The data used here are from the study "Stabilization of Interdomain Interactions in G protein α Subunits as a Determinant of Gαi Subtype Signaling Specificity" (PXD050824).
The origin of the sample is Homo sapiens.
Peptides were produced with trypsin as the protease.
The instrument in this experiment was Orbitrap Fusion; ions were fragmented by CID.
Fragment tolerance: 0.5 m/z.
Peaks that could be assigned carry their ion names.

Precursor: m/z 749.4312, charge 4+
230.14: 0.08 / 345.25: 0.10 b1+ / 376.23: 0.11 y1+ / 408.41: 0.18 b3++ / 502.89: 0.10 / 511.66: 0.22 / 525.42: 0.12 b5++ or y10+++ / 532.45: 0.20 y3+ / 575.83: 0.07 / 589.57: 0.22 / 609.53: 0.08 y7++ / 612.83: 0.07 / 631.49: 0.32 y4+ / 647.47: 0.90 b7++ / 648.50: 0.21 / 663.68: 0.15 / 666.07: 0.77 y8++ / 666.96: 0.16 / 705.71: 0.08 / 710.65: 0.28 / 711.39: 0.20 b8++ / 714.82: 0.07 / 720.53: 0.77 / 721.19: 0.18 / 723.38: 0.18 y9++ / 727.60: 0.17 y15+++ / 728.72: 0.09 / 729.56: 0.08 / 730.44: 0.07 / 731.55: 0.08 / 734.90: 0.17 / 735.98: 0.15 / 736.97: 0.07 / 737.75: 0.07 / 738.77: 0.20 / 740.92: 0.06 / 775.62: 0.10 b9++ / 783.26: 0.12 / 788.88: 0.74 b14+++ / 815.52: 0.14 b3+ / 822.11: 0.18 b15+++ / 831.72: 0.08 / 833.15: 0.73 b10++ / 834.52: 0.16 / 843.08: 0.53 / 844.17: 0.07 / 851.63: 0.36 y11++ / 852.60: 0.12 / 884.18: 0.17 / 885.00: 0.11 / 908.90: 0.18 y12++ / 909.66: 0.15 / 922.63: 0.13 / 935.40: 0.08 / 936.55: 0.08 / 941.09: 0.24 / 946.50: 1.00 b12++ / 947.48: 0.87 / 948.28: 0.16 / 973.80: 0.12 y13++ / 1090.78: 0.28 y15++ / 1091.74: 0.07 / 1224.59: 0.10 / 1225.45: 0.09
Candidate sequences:
#1 [TMT6plex]-DLK[TMT6plex]PHEDQQDINK[TMT6plex]DVGVK[TMT6plex] 99%
Modified residues: a TMT 6/10/11-plex tag on the N-terminus, a TMT 6/10/11-plex tag on K3, a TMT 6/10/11-plex tag on K13 and a TMT 6/10/11-plex tag on K18
Chemical formula: C120[13C]16H224N30[15N]4O40
Calculated monoisotopic mass: 2993.6957 Da
Mass error: -0.0 ppm
Bonds covered: 13 of 17
Protein: Erbin (ERBIN, Q96RT1)
Protein's organism: Homo sapiens
Order taken from the database: L2-K3, P4-H5, K13-D14, G16-V17